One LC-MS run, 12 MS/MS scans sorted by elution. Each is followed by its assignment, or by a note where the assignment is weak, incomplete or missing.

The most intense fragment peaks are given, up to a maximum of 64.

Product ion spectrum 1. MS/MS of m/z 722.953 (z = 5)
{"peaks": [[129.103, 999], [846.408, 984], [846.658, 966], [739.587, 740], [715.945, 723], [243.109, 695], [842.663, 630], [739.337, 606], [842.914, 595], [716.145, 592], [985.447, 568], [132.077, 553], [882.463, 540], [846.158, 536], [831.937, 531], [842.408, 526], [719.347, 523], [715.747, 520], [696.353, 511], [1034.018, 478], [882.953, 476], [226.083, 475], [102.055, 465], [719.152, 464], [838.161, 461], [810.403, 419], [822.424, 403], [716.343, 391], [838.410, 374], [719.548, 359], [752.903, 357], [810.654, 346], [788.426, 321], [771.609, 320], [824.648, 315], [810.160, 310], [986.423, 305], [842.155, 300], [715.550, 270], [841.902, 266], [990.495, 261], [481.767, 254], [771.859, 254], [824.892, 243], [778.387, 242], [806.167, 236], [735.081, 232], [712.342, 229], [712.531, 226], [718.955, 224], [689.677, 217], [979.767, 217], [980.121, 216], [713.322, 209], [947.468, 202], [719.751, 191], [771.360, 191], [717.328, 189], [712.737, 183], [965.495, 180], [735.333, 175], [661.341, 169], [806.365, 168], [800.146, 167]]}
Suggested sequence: NQEENTGNEKPSTISSETSALADKDASAKNSVASK with an M+2 precursor 85%
Modified residues: none
Elemental formula: C145H242N44O63
Theoretical neutral mass: 3607.7085 Da
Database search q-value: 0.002
Neutral mass: 3609.729 Da (M+2 peak)
Peak labels: 102.055 Imm-E, 129.103 y1-H2O+, 226.083 b2-NH3+, 243.109 b2+, 481.767 y10++, 689.677 y21+++, 696.353 y14++, 718.955 precursor-H2O^5, 719.152 precursor-NH3^5, 719.347 precursor-NH3^5 M+1, 719.548 precursor-NH3^5 M+2, 719.751 precursor-NH3^5 M+3, 752.903 y15++, 771.859 b14++, 788.426 y16++, 806.365 b15-H2O++, 822.424 y25+++, 831.937 y17++, 882.463 y18++, 990.495 y20++, 1034.018 y21++

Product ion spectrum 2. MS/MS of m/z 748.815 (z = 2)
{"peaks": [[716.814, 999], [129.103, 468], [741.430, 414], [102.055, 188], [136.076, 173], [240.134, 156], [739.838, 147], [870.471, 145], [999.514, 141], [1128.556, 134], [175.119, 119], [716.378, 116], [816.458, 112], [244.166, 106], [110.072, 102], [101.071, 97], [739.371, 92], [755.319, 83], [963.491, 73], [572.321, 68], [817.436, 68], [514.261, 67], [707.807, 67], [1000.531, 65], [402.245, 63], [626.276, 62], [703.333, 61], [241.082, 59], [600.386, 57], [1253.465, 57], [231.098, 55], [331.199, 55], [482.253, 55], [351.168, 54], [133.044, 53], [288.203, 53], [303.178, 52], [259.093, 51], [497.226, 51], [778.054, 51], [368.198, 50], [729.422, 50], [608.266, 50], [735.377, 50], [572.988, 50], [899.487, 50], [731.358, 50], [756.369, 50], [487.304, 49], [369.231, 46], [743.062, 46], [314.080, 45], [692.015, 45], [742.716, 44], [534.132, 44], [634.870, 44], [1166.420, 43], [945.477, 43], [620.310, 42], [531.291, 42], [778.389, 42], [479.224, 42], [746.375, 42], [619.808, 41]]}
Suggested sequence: C[Pyro-carbamidomethyl]C[Carbamidomethyl]TEM[Oxidation]SELRSPK 40%
Neutral mass: 1495.615 Da
Peak labels: 102.055 Imm-E, 129.103 y1-H2O+, 133.044 Imm-C(cam), 244.166 y2+, 331.199 y3+, 482.253 y8++, 487.304 y4+, 534.132 b4+, 600.386 y5+, 716.814 precursor-CH4SO++, 729.422 y6+, 816.458 y7+, 945.477 y8-H2O+, 963.491 y8+, 1166.420 b9+, 1253.465 b10+

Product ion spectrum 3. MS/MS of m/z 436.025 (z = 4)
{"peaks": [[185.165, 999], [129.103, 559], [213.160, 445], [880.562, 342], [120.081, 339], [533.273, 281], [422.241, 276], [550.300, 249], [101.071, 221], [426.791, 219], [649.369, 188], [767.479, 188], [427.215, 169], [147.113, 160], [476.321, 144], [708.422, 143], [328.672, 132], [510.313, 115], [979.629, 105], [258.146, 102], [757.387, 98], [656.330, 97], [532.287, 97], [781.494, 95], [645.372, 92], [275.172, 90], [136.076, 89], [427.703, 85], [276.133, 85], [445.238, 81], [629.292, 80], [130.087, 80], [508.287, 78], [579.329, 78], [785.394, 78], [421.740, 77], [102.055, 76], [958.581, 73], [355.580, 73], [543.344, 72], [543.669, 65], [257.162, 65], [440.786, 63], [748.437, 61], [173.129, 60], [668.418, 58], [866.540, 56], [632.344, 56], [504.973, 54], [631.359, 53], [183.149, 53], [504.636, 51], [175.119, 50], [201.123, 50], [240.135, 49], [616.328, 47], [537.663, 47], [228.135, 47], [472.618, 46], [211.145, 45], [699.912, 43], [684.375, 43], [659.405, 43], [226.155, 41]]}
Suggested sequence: unidentified
Neutral mass: 1740.071 Da

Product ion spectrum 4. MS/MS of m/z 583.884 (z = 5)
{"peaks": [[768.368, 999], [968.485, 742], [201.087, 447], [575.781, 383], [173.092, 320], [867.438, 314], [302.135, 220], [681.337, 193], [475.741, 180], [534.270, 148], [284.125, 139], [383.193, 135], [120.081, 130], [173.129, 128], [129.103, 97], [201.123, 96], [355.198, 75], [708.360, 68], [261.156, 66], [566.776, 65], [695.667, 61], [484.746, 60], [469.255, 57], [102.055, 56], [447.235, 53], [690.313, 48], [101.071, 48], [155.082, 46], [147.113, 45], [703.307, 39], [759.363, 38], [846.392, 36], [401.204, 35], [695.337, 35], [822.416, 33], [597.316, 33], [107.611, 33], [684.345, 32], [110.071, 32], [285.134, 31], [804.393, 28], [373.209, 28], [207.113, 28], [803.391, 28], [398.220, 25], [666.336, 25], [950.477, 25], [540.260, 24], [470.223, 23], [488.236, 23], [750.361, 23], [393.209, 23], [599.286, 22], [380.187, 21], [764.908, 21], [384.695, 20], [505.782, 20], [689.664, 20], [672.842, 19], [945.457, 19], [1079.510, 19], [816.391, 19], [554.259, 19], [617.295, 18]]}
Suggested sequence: HFLAQSFNTN[Ammonia-loss]EDIAEKLQSPDDERK 35%
Neutral mass: 2914.384 Da
Peak labels: 101.071 Imm-Q, 102.055 Imm-E, 110.071 Imm-H, 120.081 Imm-F, 129.103 y1-H2O+, 147.113 y1+, 285.134 b2+, 380.187 y6++, 398.220 b3+, 469.255 b4+, 597.316 b5+, 666.336 b6-H2O+, 672.842 y11++, 684.345 b6+, 695.667 y18+++, 708.360 y12++, 759.363 y6+, 764.908 y13++, 816.391 y21+++, 822.416 y14++, 846.392 y7+, 945.457 b8+

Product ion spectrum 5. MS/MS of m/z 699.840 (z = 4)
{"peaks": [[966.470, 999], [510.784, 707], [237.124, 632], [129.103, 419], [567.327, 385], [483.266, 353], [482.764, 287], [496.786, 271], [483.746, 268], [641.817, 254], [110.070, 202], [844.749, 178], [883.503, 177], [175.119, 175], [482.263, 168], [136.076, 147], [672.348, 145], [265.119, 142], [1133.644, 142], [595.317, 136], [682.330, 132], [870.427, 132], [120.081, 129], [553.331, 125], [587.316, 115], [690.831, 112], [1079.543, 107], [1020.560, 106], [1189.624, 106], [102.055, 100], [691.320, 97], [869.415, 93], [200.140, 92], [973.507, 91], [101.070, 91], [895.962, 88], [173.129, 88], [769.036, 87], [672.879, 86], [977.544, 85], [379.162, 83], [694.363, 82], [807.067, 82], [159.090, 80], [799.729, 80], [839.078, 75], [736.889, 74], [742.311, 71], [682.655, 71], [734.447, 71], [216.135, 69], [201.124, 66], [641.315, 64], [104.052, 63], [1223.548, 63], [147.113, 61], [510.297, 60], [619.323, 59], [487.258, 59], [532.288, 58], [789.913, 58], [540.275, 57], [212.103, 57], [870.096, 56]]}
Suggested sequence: TYNIFDHDPDFKNPN[Deamidated]GWSTAVTKK 85%
Modified residues: deamidation on N15
Elemental formula: C127H182N32O40
Theoretical neutral mass: 2795.3191 Da
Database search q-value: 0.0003
Neutral mass: 2795.331 Da
Peak labels: 110.070 Imm-H, 120.081 Imm-F, 129.103 y1-H2O+, 136.076 Imm-Y, 147.113 y1+, 159.090 Imm-W, 237.124 a2+, 265.119 b2+, 379.162 b3+, 595.317 y11++, 734.447 y7+, 769.036 y20+++, 789.913 y14++, 844.749 y22+++, 895.962 y16++, 977.544 y9+, 1189.624 y11+

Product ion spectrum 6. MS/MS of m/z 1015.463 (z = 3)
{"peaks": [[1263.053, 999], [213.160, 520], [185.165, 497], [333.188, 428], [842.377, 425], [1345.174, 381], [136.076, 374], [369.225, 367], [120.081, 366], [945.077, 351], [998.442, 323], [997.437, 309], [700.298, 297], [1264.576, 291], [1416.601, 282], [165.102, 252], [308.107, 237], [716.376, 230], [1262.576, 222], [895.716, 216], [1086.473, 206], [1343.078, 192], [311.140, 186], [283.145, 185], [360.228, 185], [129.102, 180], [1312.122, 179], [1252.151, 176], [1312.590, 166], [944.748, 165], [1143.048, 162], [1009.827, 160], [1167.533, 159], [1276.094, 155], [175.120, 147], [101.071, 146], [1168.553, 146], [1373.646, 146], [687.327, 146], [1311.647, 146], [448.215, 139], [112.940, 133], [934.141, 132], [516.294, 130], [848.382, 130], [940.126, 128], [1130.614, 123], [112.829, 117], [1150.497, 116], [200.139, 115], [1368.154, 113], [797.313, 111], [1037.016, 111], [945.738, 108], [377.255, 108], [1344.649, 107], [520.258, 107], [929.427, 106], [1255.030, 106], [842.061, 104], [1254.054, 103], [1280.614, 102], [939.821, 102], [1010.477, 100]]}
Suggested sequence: no peptide assigned
Neutral mass: 3043.367 Da

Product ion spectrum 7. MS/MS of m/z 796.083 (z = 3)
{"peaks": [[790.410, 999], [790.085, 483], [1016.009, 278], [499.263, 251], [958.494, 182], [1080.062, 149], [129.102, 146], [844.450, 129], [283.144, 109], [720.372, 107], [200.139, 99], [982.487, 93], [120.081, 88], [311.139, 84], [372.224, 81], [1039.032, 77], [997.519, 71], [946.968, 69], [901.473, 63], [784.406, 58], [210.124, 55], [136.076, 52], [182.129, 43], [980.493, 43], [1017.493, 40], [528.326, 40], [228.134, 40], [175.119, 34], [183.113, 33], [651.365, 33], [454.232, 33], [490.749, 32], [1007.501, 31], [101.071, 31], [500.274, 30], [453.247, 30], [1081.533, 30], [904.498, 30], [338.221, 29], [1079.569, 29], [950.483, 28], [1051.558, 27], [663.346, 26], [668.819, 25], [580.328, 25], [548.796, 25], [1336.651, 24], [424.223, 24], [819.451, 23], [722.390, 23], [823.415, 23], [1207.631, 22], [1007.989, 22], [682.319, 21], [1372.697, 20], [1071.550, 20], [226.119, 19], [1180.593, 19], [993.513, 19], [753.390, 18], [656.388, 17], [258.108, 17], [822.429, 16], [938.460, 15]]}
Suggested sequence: QVKN[Deamidated]NNPFSFLVPPQESQRR 90%
Modified residues: deamidation on N4
Elemental formula: C105H164N32O32
Theoretical neutral mass: 2385.2189 Da
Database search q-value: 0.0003
Neutral mass: 2385.227 Da
Peak labels: 101.071 a1+, 120.081 Imm-F, 175.119 y1+, 200.139 a2+, 210.124 b2-H2O+, 226.119 PQ internal, 228.134 b2+, 258.108 QE internal, 338.221 b3-H2O+, 453.247 b4-H2O+, 454.232 b4-NH3+, 490.749 y8-NH3++, 499.263 y8++, 548.796 y9++, 682.319 b6-NH3+, 720.372 y18+++, 722.390 y12++, 753.390 y19+++, 790.085 precursor-H2O+++, 790.410 precursor-NH3+++, 844.450 y14++, 901.473 y15++, 958.494 y16++, 980.493 y8-NH3+, 997.519 y8+, 1007.501 y17-NH3++, 1016.009 y17++, 1071.550 y18-NH3++, 1079.569 y9-NH3+, 1080.062 y18++, 1372.697 b12-NH3+

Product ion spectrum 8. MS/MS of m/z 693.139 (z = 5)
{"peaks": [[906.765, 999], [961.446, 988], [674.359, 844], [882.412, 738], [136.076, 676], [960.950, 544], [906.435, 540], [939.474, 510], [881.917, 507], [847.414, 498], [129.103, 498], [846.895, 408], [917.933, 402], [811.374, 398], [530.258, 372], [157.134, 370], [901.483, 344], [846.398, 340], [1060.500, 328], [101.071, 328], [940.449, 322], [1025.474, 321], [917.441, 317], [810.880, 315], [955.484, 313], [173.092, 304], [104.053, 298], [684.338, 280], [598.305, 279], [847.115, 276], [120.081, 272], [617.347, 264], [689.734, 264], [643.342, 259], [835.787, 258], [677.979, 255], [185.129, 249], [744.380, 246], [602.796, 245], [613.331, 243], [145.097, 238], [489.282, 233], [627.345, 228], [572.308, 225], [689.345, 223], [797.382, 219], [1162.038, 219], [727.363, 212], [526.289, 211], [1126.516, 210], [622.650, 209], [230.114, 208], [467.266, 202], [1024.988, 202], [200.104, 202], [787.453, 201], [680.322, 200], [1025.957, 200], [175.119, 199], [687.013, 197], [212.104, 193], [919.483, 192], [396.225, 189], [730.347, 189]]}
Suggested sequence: ATGSNVITPGGLAAMAQSAAAYN[Deamidated]ADC[Carbamidomethyl]KHDQDKVK 45% or ATGSNVITPGGLAAMAQSAAAYNADC[Carbamidomethyl]KHDQ[Deamidated]DKVK 15% or ATGSNVITPGGLAAMAQSAAAYNADC[Carbamidomethyl]KHDQDKVK with an M+1 precursor 15%
Neutral mass: 3460.659 Da
Peak labels (first sequence): 101.071 Imm-Q, 104.053 Imm-M, 129.103 y1-H2O+, 136.076 Imm-Y, 145.097 a2+, 157.134 LA-CO internal, 173.092 b2+, 185.129 LA internal, 200.104 AQ internal, 212.104 b3-H2O+, 230.114 b3+, 396.225 PGGLA internal, 467.266 PGGLAA internal, 530.258 b6+, 643.342 b7+, 689.734 precursor-NH3^5, 727.363 b8-NH3+, 744.380 b8+, 811.374 y13++, 846.895 y14++, 882.412 y15++, 906.765 y26+++, 917.933 y16++, 940.449 y27+++, 955.484 b11+, 961.446 y17++, 1025.474 y18++, 1126.516 y20++, 1162.038 y21++

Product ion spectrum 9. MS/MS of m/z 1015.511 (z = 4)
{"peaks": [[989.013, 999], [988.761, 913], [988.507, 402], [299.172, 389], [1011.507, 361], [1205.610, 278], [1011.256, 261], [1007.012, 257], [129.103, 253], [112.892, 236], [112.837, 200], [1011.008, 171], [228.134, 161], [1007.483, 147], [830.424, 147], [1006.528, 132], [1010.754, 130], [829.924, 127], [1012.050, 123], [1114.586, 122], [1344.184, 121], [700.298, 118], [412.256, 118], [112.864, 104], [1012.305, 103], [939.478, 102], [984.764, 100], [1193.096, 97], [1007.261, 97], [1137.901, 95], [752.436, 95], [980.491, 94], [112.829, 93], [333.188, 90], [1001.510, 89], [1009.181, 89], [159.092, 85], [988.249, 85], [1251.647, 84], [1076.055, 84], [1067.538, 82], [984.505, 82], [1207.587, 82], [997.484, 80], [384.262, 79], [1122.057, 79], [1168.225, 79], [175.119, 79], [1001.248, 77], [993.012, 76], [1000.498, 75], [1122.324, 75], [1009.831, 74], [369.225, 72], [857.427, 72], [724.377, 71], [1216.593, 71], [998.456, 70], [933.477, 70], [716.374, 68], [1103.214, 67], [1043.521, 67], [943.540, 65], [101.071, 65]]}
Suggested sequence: unidentified
Neutral mass: 4058.015 Da

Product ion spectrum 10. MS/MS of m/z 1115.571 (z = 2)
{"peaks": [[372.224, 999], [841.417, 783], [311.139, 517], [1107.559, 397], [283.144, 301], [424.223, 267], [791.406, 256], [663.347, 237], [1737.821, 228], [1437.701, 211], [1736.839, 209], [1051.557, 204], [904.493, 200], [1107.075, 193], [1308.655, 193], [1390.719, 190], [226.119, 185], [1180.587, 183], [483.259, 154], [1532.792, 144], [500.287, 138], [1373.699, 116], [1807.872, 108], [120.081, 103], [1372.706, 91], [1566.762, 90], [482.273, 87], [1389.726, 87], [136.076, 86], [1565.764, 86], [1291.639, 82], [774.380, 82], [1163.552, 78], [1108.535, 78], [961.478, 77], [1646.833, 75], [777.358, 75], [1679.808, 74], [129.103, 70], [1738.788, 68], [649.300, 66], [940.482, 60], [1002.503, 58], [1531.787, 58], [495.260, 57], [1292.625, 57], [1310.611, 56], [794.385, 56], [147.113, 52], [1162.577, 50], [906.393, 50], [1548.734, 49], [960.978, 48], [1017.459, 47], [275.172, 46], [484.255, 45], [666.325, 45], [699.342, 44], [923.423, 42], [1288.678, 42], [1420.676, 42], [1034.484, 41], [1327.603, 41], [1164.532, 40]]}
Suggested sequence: QVKNNN[Deamidated]PFSFLVPPQESQR 25% or QVKN[Deamidated]NNPFSFLVPPQESQR 15% or QVKNN[Deamidated]NPFSFLVPPQESQR 10%
Too few site-determining ions to place the modification firmly.
Neutral mass: 2229.127 Da
Peak labels (first sequence): 120.081 Imm-F, 699.342 b6+, 841.417 y7+, 940.482 y8+, 1051.557 y18++, 1107.075 precursor-NH3++, 1372.706 b12-NH3+, 1373.699 b12-NH3+ M+1, 1389.726 b12+, 1531.787 y13+, 1646.833 y14+

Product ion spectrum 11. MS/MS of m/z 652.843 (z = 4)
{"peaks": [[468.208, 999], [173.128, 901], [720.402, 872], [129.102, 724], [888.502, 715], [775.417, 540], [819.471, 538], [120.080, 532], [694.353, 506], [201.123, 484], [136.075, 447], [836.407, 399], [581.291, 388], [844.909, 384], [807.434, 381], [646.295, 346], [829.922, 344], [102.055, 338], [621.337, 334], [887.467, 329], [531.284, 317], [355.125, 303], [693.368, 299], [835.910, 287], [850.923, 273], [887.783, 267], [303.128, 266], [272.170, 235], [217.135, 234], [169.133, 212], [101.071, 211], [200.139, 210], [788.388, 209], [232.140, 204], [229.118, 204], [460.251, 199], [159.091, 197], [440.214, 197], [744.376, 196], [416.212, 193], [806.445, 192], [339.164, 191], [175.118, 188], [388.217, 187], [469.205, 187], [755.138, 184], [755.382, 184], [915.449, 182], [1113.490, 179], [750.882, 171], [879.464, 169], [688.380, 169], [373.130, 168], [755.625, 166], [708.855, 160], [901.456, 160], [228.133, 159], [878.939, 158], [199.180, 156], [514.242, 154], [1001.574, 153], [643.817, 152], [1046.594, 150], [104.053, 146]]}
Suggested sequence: KNAMFVPHYTLNANSIIYALN[Deamidated]GR 90%
Modified residues: deamidation on N21
Elemental formula: C118H182N32O33S
Theoretical neutral mass: 2607.3268 Da
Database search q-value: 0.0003
Neutral mass: 2607.343 Da
Peak labels: 104.053 Imm-M, 120.080 Imm-F, 136.075 Imm-Y, 175.118 y1+, 232.140 y2+, 339.164 y6-NH3++, 460.251 y4+, 531.284 y5+, 694.353 y6+, 708.855 b12++, 744.376 b13++, 807.434 y7+, 835.910 b15-H2O++, 836.407 b15-NH3++, 844.909 b15++, 901.456 b16++

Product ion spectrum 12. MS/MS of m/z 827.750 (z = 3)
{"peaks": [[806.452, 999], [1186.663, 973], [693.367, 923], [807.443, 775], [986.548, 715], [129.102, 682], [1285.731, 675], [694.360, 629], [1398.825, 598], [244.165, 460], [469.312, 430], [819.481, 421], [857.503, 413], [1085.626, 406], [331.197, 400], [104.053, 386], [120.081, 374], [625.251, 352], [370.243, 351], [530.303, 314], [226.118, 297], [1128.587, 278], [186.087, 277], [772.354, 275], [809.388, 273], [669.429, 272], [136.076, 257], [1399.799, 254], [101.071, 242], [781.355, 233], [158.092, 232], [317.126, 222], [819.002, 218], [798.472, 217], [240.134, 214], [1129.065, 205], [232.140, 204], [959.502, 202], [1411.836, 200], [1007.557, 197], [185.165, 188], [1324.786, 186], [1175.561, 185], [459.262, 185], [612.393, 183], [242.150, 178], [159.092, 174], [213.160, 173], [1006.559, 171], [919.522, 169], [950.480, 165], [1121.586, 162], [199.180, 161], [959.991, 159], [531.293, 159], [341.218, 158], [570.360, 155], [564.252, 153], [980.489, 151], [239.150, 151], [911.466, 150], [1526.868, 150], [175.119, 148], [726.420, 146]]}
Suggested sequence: NAMFVPHYTLN[Deamidated]AN[Deamidated]SIIYALNGR 45% or NAMFVPHYTLNAN[Deamidated]SIIYALNGR with an M+1 precursor 25% or NAMFVPHYTLN[Deamidated]ANSIIYALNGR with an M+1 precursor 5%
The 1 Da shift has two readings: isotope or deamidation.
Neutral mass: 2480.228 Da
Peak labels (first sequence): 104.053 Imm-M, 120.081 Imm-F, 136.076 Imm-Y, 158.092 a2+, 175.119 y1+, 186.087 b2+, 232.140 y2+, 317.126 b3+, 459.262 y4+, 530.303 y5+, 693.367 y6+, 806.452 y7+, 911.466 y16++, 919.522 y8+, 959.991 y17++, 1006.559 y9+, 1007.557 y9+ M+1, 1121.586 y10+, 1175.561 y21-NH3++

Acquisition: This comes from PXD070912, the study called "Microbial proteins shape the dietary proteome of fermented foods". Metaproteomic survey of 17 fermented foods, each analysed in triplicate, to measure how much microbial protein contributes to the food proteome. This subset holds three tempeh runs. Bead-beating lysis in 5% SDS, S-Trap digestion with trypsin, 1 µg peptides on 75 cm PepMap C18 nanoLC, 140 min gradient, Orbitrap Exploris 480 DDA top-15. Experimental condition: material: tempeh; extract: SDS lysate, S-Trap tryptic peptides. The proteins underwent trypsin digestion. Instrument: Orbitrap Exploris 480 (fragmentation by HCD).